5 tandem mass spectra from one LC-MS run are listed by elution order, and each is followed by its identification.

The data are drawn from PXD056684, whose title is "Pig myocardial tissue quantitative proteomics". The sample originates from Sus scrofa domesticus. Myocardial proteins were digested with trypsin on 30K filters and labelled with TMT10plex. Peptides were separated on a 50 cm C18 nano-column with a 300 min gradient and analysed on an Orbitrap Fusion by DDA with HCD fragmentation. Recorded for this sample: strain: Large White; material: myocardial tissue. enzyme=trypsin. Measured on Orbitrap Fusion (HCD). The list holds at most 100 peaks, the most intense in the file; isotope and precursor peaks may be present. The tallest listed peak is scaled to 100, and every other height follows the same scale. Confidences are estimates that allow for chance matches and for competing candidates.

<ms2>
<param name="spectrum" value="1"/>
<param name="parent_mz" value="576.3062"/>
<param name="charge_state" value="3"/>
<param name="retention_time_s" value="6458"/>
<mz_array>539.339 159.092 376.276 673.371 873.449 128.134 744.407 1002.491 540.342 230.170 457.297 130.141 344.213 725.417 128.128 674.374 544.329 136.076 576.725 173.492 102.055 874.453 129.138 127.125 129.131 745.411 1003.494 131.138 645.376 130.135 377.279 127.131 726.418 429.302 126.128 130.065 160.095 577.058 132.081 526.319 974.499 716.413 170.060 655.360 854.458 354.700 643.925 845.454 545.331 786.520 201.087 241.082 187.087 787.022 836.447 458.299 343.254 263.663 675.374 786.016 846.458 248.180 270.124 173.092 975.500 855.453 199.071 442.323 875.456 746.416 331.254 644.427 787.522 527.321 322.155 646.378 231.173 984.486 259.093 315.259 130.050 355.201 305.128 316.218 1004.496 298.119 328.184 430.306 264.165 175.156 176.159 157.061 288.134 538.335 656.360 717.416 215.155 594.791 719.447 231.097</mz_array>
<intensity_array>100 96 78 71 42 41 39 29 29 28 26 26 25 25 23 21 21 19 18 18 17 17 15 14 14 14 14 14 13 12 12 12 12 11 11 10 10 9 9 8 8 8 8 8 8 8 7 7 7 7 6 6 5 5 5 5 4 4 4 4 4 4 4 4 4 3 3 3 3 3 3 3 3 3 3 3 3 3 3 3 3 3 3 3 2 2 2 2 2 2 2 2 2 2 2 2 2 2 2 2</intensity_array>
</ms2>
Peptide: (tmt)-NISEAEEWYK(tmt) 0.99
Error: -0.7 ppm
Explained intensity: 86%
Bond coverage: 9 of 9
Peak assignments: 102.055 = imm(E) | 126.128 = reporter ion | 127.125 = reporter ion | 127.131 = reporter ion | 128.128 = reporter ion | 128.134 = reporter ion | 129.131 = reporter ion | 129.138 = reporter ion | 130.135 = reporter ion | 130.141 = reporter ion | 131.138 = reporter ion | 136.076 = imm(Y) | 159.092 = imm(W) | 160.095 = imm(W) M+1 | 173.092 = internal EA-28 | 201.087 = internal EA | 230.170 = whole tag | 231.097 = internal EE-28 | 231.173 = whole tag M+1 | 241.082 = internal EE-18 | 259.093 = internal EE | 316.218 = a1 | 344.213 = b1 | 354.700 = y3-17^2+ | 355.201 = y3-17^2+ M+1 | 376.276 = y1 | 377.279 = y1 M+1 | 429.302 = a2 | 430.306 = a2 M+1 | 457.297 = b2 | 458.299 = b2 M+1 | 526.319 = b3-18 | 527.321 = b3-18 M+1 | 539.339 = y2 | 540.342 = y2 M+1 | 544.329 = b3 | 545.331 = b3 M+1 | 645.376 = a4 | 646.378 = a4 M+1 | 655.360 = b4-18 | 656.360 = b4-18 M+1 | 673.371 = b4 | 674.374 = b4 M+1 | 675.374 = b4 M+2 | 716.413 = a5 | 717.416 = a5 M+1 | 725.417 = y3 | 726.418 = y3 M+1 | 744.407 = b5 | 745.411 = b5 M+1 | 746.416 = b5 M+2 | 836.447 = y4-18 | 845.454 = a6 | 846.458 = a6 M+1 | 854.458 = y4 | 873.449 = b6 | 874.453 = b6 M+1 | 875.456 = b6 M+2 | 974.499 = a7 | 975.500 = a7 M+1 | 984.486 = b7-18 | 1002.491 = b7 | 1003.494 = b7 M+1 | 1004.496 = b7 M+2

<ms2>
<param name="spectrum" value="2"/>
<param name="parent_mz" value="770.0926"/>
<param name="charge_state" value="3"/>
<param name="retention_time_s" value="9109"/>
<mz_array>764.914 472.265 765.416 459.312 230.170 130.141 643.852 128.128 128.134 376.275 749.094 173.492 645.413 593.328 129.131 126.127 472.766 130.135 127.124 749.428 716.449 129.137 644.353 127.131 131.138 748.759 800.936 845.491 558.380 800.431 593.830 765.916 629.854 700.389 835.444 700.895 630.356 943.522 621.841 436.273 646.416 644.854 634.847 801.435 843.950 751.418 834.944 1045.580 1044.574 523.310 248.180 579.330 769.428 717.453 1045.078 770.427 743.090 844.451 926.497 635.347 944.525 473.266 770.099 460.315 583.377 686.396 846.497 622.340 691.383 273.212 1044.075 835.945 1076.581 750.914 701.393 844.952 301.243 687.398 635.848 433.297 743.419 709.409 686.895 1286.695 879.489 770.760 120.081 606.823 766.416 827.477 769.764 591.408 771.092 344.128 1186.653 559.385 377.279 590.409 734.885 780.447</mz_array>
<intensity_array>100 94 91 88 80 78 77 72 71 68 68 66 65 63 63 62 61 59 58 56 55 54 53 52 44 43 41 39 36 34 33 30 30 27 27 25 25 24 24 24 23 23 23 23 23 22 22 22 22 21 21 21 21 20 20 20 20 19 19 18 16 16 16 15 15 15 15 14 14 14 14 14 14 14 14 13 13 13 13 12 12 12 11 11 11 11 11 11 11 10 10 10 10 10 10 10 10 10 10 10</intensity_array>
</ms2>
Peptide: (tmt)-TIRPMDIETIEASVM(ox)K(tmt) 0.99
Error: -1.0 ppm
Explained intensity: 79%
Bond coverage: 9 of 15
Protein match: Pyruvate dehydrogenase E1 component subunit beta (PDHB, A0A8D1B2N4)
Protein's organism: Sus scrofa
Peak assignments: 126.127 = reporter ion | 127.124 = reporter ion | 127.131 = reporter ion | 128.128 = reporter ion | 128.134 = reporter ion | 129.131 = reporter ion | 129.137 = reporter ion | 130.135 = reporter ion | 130.141 = reporter ion | 131.138 = reporter ion | 230.170 = whole tag | 344.128 = internal PMD | 376.275 = y1 | 377.279 = y1 M+1 | 459.312 = y2-64 | 460.315 = y2-64 M+1 | 472.265 = b6^2+ | 472.766 = b6^2+ M+1 | 473.266 = b6^2+ M+2 | 523.310 = y2 | 558.380 = y3-64 | 559.385 = y3-64 M+1 | 583.377 = b3-17 | 593.328 = b8^2+ | 593.830 = b8^2+ M+1 | 634.847 = b9-18^2+ | 635.347 = b9-18^2+ M+1 | 635.848 = b9-18^2+ M+2 | 643.852 = b9^2+ | 644.353 = b9^2+ M+1 | 644.854 = b9^2+ M+2 | 645.413 = y4-64 | 646.416 = y4-64 M+1 | 691.383 = b10-18^2+ | 700.389 = b10^2+ | 700.895 = b10^2+ M+1 | 701.393 = b10^2+ M+2 | 709.409 = y4 | 716.449 = y5-64 | 717.453 = y5-64 M+1 | 748.759 = precursor-64^3+ | 749.094 = precursor-64^3+ M+1 | 749.428 = precursor-64^3+ M+2 | 764.914 = b11^2+ | 765.416 = b11^2+ M+1 | 765.916 = b11^2+ M+2 | 766.416 = b11^2+ M+3 | 780.447 = y5 | 800.431 = b12^2+ | 800.936 = b12^2+ M+1 | 801.435 = b12^2+ M+2 | 834.944 = b13-18^2+ | 835.444 = b13-18^2+ M+1 | 835.945 = b13-18^2+ M+2 | 843.950 = b13^2+ | 844.451 = b13^2+ M+1 | 844.952 = b13^2+ M+2 | 845.491 = y6-64 | 846.497 = y6-64 M+1 | 926.497 = b6-17 | 943.522 = b6 | 944.525 = b6 M+1 | 1286.695 = b9

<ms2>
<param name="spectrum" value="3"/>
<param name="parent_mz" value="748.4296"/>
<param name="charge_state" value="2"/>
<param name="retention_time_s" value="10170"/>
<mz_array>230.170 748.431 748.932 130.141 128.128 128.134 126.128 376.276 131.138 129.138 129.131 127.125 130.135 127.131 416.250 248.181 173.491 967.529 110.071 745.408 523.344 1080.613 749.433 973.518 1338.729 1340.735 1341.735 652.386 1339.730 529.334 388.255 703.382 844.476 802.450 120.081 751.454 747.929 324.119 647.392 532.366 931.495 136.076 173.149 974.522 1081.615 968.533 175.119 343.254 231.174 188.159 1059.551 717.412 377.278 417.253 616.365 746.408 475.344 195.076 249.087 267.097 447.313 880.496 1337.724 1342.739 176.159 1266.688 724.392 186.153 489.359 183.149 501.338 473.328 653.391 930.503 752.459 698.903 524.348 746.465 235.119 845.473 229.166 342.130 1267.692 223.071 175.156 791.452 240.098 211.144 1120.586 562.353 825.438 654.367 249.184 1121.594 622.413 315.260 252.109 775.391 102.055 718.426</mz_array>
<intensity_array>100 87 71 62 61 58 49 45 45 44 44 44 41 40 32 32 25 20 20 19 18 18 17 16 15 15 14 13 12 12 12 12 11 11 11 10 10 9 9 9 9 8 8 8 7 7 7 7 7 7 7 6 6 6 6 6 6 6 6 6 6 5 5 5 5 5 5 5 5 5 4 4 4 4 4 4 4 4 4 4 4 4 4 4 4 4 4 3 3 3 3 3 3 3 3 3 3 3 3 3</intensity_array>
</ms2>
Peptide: (tmt)-WLSEVEFK(tmt) 0.99
Error: -2.8 ppm
Explained intensity: 74%
Bond coverage: 7 of 7
Peak assignments: 102.055 = imm(E) | 120.081 = imm(F) | 126.128 = reporter ion | 127.125 = reporter ion | 127.131 = reporter ion | 128.128 = reporter ion | 128.134 = reporter ion | 129.131 = reporter ion | 129.138 = reporter ion | 130.135 = reporter ion | 130.141 = reporter ion | 131.138 = reporter ion | 230.170 = whole tag | 231.174 = whole tag M+1 | 376.276 = y1 | 377.278 = y1 M+1 | 388.255 = a1 | 416.250 = b1 | 417.253 = b1 M+1 | 501.338 = a2 | 523.344 = y2 | 524.348 = y2 M+1 | 529.334 = b2 | 616.365 = b3 | 652.386 = y3 | 653.391 = y3 M+1 | 717.412 = a4 | 745.408 = b4 | 746.408 = b4 M+1 | 748.431 = precursor^2+ | 748.932 = precursor^2+ M+1 | 749.433 = precursor^2+ M+2 | 751.454 = y4 | 752.459 = y4 M+1 | 844.476 = b5 | 845.473 = b5 M+1 | 880.496 = y5 | 967.529 = y6 | 968.533 = y6 M+1 | 973.518 = b6 | 974.522 = b6 M+1 | 1080.613 = y7 | 1081.615 = y7 M+1 | 1120.586 = b7 | 1121.594 = b7 M+1

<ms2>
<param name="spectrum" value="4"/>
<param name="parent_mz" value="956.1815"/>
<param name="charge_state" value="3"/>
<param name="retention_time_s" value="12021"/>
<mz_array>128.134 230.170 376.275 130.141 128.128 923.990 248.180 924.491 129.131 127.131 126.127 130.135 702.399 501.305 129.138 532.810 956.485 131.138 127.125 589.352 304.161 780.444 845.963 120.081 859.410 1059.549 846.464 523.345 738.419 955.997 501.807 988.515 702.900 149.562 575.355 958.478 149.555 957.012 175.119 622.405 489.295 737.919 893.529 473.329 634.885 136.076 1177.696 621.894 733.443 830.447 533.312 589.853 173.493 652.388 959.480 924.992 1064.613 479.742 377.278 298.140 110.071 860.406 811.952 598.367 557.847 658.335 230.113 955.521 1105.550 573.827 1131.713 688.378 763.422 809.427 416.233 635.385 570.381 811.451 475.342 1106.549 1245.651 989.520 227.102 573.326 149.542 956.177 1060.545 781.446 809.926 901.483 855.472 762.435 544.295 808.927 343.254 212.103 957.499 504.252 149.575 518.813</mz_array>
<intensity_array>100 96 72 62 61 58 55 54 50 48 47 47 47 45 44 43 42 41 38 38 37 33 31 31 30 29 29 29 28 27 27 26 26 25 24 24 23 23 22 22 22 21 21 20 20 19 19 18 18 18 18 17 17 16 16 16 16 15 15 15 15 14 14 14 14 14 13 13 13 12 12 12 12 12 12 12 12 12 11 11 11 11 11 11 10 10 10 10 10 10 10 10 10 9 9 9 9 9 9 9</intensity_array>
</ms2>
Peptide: (tmt)-K(tmt)NFESLPEAFSVASAAAALSQNR 0.99
Error: -5.7 ppm
Explained intensity: 51%
Bond coverage: 13 of 22
Peak assignments: 120.081 = imm(F) | 126.127 = reporter ion | 127.125 = reporter ion | 127.131 = reporter ion | 128.128 = reporter ion | 128.134 = reporter ion | 129.131 = reporter ion | 129.138 = reporter ion | 130.135 = reporter ion | 130.141 = reporter ion | 131.138 = reporter ion | 175.119 = y1 | 212.103 = internal ASA-18 | 230.113 = internal ASA | 230.170 = whole tag | 298.140 = internal PEA | 489.295 = b4^2+ | 504.252 = y4 | 532.810 = b5^2+ | 533.312 = b5^2+ M+1 | 589.352 = b6^2+ | 589.853 = b6^2+ M+1 | 688.378 = y6 | 702.399 = b8^2+ | 702.900 = b8^2+ M+1 | 737.919 = b9^2+ | 738.419 = b9^2+ M+1 | 811.451 = b10^2+ | 811.952 = b10^2+ M+1 | 830.447 = y8 | 845.963 = b11-18^2+ | 846.464 = b11-18^2+ M+1 | 901.483 = y9 | 988.515 = y10 | 989.520 = y10 M+1 | 1059.549 = y11 | 1060.545 = y11 M+1 | 1064.613 = b5 | 1177.696 = b6 | 1245.651 = y13
Likely co-fragmented peptide: (tmt)-ADGANSNVFSM(ox)FEQTQIQEFK(tmt), 3+, precursor 955.81. Ions: 376.275 = y1 | 416.233 = b2 | 523.345 = y2 | 544.295 = b4 | 652.388 = y3 | 658.335 = b5 | 780.444 = y4 | 859.410 = b7 | 893.529 = y5 | 958.478 = b8 | 1105.550 = b9

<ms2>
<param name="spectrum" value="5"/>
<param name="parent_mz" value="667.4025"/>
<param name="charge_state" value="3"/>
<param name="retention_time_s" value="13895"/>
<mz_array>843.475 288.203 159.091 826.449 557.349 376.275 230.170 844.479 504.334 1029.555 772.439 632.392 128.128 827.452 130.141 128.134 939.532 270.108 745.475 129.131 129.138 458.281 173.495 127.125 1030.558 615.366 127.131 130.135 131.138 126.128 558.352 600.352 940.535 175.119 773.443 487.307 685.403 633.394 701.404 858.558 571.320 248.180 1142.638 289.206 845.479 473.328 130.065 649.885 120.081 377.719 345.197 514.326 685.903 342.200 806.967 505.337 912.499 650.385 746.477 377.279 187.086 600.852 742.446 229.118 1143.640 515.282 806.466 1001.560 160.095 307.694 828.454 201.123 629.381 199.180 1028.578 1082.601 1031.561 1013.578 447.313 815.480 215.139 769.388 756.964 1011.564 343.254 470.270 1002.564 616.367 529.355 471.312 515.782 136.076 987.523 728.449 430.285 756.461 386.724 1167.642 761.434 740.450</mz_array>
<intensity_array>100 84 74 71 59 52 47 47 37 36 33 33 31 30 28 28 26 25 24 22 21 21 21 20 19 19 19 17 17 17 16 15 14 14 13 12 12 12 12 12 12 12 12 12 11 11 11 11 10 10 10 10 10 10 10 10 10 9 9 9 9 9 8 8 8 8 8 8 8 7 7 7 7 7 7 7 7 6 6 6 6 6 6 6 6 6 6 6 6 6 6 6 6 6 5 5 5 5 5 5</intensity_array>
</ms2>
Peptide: (tmt)-LQETAAWLLLQQK(tmt) 0.99
Error: -0.8 ppm
Explained intensity: 62%
Bond coverage: 12 of 12
Peak assignments: 126.128 = reporter ion | 127.125 = reporter ion | 127.131 = reporter ion | 128.128 = reporter ion | 128.134 = reporter ion | 129.131 = reporter ion | 129.138 = reporter ion | 130.135 = reporter ion | 130.141 = reporter ion | 131.138 = reporter ion | 159.091 = imm(W) | 160.095 = imm(W) M+1 | 230.170 = whole tag | 343.254 = b1 | 376.275 = y1 | 377.279 = y1 M+1 | 471.312 = b2 | 487.307 = y2-17 | 504.334 = y2 | 505.337 = y2 M+1 | 600.352 = b3 | 615.366 = y3-17 | 616.367 = y3-17 M+1 | 632.392 = y3 | 633.394 = y3 M+1 | 701.404 = b4 | 728.449 = y4-17 | 745.475 = y4 | 746.477 = y4 M+1 | 772.439 = b5 | 773.443 = b5 M+1 | 815.480 = a6 | 826.449 = b6-17 | 827.452 = b6-17 M+1 | 828.454 = b6-17 M+2 | 843.475 = b6 | 844.479 = b6 M+1 | 845.479 = b6 M+2 | 858.558 = y5 | 1001.560 = a7 | 1002.564 = a7 M+1 | 1029.555 = b7 | 1030.558 = b7 M+1 | 1031.561 = b7 M+2 | 1142.638 = b8 | 1143.640 = b8 M+1